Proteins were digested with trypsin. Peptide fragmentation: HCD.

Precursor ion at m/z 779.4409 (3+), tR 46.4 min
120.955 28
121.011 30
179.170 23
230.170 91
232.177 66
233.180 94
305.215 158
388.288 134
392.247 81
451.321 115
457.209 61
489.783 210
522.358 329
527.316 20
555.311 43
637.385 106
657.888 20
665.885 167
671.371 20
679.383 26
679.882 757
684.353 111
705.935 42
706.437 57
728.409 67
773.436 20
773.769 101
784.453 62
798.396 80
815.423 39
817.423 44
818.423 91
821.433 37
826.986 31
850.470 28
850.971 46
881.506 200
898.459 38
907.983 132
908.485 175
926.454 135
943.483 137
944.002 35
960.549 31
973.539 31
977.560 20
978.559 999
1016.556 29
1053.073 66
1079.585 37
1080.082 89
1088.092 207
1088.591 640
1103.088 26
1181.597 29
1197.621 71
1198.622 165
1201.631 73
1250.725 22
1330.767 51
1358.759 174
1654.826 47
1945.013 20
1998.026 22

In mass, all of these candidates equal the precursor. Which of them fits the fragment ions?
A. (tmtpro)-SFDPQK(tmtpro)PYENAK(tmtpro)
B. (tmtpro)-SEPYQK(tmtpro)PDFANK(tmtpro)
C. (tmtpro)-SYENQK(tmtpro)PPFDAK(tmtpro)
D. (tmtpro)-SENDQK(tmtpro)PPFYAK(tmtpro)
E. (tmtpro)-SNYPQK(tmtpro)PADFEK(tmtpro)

C fits best.

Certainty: 0.99
Explained peaks: 305.215 tag ion; 392.247 b1; 451.321 y1; 457.209 internal PPFD; 489.783 y6^2; 522.358 y2; 527.316 a2; 555.311 b2; 637.385 y3; 671.371 b6-NH3^2; 679.882 b6^2; 684.353 b3; 705.935 y7^2; 706.437 y7^2 13C; 728.409 b7^2; 773.436 precursor-H2O^3; 773.769 precursor-NH3^3; 784.453 y4; 798.396 b4; 826.986 y9^2; 850.470 b9^2; 850.971 b9^2 13C; 881.506 y5; 898.459 a5; 907.983 b10^2; 908.485 b10^2 13C; 926.454 b5; 960.549 y6-H2O; 978.559 y6; 1330.767 a6; 1358.759 b6